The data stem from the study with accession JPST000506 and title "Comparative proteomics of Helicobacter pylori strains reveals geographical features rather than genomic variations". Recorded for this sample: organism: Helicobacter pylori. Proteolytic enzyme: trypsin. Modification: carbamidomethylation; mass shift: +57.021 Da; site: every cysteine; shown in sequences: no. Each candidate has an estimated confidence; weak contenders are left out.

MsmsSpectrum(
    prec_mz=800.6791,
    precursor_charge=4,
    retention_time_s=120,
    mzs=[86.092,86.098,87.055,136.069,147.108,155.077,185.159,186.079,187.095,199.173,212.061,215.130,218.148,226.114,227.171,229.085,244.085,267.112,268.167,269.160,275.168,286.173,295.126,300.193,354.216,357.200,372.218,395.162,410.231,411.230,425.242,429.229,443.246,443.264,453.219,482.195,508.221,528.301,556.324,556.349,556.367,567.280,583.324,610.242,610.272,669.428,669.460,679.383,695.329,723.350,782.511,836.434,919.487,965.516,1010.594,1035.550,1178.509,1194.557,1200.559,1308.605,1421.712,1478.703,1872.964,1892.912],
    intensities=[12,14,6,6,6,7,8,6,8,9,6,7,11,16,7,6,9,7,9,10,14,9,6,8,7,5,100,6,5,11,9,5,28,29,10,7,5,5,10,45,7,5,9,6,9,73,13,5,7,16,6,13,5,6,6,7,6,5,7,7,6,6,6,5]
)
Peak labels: 147.108 [y1+ +K], 218.148 [y2+ +A], 275.168 [y3+ +G], 372.218 [y4+ +P], 443.264 [y5+ +A], 556.349 [y6+ +I], 669.428 [y7+ +L], 782.511 [y8+ +L], 1010.594 [y10+ +NN], 286.173 [b3+ +VSV], 528.301 [b5+ +LE], 1200.559 [b11+], 354.216 [y4-H2O+], 1035.550 [y20-NH3++], 268.167 [b3-H2O+], 155.077 [internal PG], 226.114 [internal APG], 227.171 [internal II], 267.112 [internal EH], 300.193 [internal SVL], 395.162 [internal QEH], 429.229 [internal SVLE], 482.195 [internal SQEH], 86.098 [imm L/I], 87.055 [imm N]
Suggested sequence: VSVLENDNEISQEHQIIGLANNLLIAPGAK [probable, 90%]
Modifications: none
Calculated monoisotopic mass: 3198.6885 Da
Mass error: -0.4 ppm
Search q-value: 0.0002
From protein: UDP-N-acetylenolpyruvoylglucosamine reductase (murB, A0ABD7CEN1)
Residues whose order the peaks leave open: V1-V3, L4-E5, N6-S11, Q12-A20